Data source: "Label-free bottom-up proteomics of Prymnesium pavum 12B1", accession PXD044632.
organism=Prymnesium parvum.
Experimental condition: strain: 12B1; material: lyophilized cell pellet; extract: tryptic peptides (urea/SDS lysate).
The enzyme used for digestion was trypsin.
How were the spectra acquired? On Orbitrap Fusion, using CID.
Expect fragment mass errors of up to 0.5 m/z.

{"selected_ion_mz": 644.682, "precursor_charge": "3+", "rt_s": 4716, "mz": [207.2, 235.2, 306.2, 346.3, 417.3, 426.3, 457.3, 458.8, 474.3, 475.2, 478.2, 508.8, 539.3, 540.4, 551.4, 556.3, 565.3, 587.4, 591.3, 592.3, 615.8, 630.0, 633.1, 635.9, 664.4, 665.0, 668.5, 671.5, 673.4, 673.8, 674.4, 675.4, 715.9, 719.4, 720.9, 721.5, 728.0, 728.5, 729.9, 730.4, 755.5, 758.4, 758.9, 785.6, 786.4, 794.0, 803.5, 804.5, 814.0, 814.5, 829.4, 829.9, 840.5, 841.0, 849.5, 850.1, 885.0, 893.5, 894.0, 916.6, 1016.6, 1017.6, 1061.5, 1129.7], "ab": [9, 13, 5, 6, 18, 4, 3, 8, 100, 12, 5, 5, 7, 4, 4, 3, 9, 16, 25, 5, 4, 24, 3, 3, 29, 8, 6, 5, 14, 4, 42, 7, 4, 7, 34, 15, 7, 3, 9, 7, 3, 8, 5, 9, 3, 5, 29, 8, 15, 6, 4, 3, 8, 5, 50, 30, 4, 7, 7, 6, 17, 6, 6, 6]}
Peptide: YAAGDIKPTVIESIGAAQK
Match probability: 99%
Alternative assignments: -
PTMs: none
Molecular formula: C86H142N22O28
Calculated mass: 1931.0364 Da
Explained intensity: 77%
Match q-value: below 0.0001
Taxon: Prymnesium parvum
Precursor neutral mass: 1931.024 Da
Interpreted peaks:
346.3	y3
417.3	y4
474.3	y5
587.4	y6
674.4	y7
803.5	y8
916.6	y9
458.8	y9++
671.5	y13++
728.0	y14++
814.0	y16++
849.5	y17++
235.2	b2
306.2	b3
478.2	b5
591.3	b6
719.4	b7
1016.6	b10
1129.7	b11
565.3	b11++
630.0	b12++
673.4	b13++
729.9	b14++
758.4	b15++
794.0	b16++
829.4	b17++
893.5	b18++
457.3	y5-NH3
664.4	b13-H2O++
720.9	b14-H2O++
207.2	a2
475.2	y5 M+1
592.3	b6 M+1
675.4	y7 M+1
804.5	y8 M+1
1017.6	b10 M+1